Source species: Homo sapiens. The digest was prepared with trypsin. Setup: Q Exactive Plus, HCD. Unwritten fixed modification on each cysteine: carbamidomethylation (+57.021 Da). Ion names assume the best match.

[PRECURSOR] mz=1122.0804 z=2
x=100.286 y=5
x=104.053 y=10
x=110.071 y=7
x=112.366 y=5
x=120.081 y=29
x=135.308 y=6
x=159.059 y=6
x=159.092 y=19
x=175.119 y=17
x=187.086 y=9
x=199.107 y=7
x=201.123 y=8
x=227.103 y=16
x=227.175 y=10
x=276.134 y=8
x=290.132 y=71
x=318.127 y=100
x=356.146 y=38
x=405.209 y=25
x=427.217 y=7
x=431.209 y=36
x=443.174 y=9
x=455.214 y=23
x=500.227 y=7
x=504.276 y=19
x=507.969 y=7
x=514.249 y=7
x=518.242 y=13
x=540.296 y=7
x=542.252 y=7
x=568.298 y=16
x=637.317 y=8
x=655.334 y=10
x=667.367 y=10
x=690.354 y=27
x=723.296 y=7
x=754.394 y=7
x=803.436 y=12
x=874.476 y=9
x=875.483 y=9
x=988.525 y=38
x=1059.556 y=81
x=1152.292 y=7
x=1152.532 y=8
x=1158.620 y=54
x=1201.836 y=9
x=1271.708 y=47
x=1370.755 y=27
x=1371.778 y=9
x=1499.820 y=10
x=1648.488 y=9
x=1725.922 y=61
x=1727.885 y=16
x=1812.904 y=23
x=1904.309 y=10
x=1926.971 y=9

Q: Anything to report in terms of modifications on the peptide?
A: Negative.

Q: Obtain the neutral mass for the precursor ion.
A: Applying (m/z − 1.00728) × 2 yields 2242.146 Da.

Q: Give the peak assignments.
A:
- b2, 318.13
- y9, 1059.56
- a2, 290.13
- y15, 1725.92
- y10, 1158.62
- y11, 1271.71
- PEE internal, 356.15
- y8, 988.53
- b3, 431.21
- y5, 690.35
- y3, 405.21
- PEEV internal, 455.21
- imm W, 159.09
- y4, 504.28
- y1, 175.12
- PE internal, 227.10
- PEEVL internal, 568.30
- b4, 518.24
- y6, 803.44
- imm M, 104.05
- y13, 1499.82
- PEEVLV internal, 667.37
- y7+i, 875.48
- SPEE internal, 443.17
- y7, 874.48
- LS internal, 201.12
- LSPE internal, 427.22
- PE-CO internal, 199.11
- b4-H2O, 500.23

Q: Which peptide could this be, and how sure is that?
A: MWLSPEEVLVANALWVTER (confident)

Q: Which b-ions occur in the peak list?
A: b2, b3 and b4.

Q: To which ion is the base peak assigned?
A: m/z 318.127 is assigned as b2, that is, the first 2 residues (MW), charge 1+.